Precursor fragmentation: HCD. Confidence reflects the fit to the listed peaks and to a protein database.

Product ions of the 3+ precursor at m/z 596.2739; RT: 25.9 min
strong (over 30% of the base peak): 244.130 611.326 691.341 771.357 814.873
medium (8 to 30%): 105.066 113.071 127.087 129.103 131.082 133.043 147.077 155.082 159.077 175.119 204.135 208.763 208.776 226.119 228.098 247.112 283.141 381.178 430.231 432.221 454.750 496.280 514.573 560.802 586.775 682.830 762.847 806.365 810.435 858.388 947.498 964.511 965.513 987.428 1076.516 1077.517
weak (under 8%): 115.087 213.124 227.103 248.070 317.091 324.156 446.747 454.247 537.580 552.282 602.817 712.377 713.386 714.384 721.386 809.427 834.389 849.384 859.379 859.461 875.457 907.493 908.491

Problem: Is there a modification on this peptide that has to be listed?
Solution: Yes. To report: carbamidomethylation on C4 and carbamidomethylation on C5.

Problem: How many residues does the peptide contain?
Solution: 15 amino acid residues.

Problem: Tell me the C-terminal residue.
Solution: The residue is arginine (R).

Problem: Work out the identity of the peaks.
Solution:
y1 175.119
y7 2+ 446.747
y8 2+ 496.280
y9 2+ 560.802
y10 2+ 611.326
y11 2+ 691.341
y12 2+ 771.357
y12 3+ 514.573
y13 2+ 814.873
y14 2+ 858.388
b2 159.077
y7-NH3 875.457
y10-NH3 2+ 602.817
y11-NH3 2+ 682.830
y12-NH3 2+ 762.847
y13-NH3 2+ 806.365
y14-H2O 2+ 849.384
b3-H2O 228.098
a2 131.082
int. SC[+57.0215] 248.070
imm(C(cam)) 133.043

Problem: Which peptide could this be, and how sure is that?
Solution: {"ASSC[+57.0215]C[+57.0215]TEVSHHISRR": "99%"}